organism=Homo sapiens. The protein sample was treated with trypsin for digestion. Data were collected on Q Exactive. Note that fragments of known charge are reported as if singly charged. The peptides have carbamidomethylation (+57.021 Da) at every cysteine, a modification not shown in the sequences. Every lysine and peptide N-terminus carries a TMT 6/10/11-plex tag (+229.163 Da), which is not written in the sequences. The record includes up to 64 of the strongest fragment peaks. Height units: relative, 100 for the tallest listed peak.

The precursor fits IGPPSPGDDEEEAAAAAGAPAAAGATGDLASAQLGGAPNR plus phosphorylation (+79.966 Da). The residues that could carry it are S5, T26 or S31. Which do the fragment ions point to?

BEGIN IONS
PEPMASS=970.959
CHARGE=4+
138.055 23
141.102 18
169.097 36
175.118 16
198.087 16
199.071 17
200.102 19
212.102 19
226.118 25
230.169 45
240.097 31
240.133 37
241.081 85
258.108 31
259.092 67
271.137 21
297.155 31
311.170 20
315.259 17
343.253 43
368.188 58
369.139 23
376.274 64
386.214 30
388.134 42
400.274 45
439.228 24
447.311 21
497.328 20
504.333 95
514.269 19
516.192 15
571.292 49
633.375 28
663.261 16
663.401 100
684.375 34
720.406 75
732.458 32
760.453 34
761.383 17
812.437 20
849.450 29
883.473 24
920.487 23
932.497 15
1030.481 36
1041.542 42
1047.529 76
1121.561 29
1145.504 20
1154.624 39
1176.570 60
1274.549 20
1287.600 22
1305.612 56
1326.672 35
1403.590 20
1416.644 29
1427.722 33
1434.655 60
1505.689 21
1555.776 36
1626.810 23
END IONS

S5 carries the modification: IGPPS[Phospho]PGDDEEEAAAAAGAPAAAGATGDLASAQLGGAPNR. Ion evidence (b8 at 1030.481, y15 at 1427.722 and y17 at 1555.776) fits S5, not T26. A fit to b8 at 1030.481, y11 at 1041.542 and y12 at 1154.624 is obtained with S5 and not with S31.

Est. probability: 0.99
Annotated peaks: 175.118 = y1; 386.214 = y3; 514.269 = y5; 571.292 = y6; 684.375 = y7; 812.437 = y8; 883.473 = y9; 1041.542 = y11; 1154.624 = y12; 1326.672 = y14; 1427.722 = y15; 1555.776 = y17; 1626.810 = y18; 343.253 = b1; 400.274 = b2; 497.328 = b3; 761.383 = b5; 1030.481 = b8; 1145.504 = b9; 1274.549 = b10; 1403.590 = b11; 663.401 = b5-98; 760.453 = b6-98; 932.497 = b8-98; 1047.529 = b9-98; 1176.570 = b10-98; 1305.612 = b11-98; 1434.655 = b12-98; 1505.689 = b13-98; 315.259 = a1; 141.102 = internal AP-28; 169.097 = internal AP; 200.102 = internal AQ; 212.102 = internal PN; 226.118 = internal GAP; 240.133 = internal APA; 241.081 = internal EE-18; 259.092 = internal EE; 271.137 = internal AAAG; 297.155 = internal AGAP; 311.170 = internal APAA; 388.134 = internal EEE; 439.228 = internal PAAAGA; 230.169 = intact tag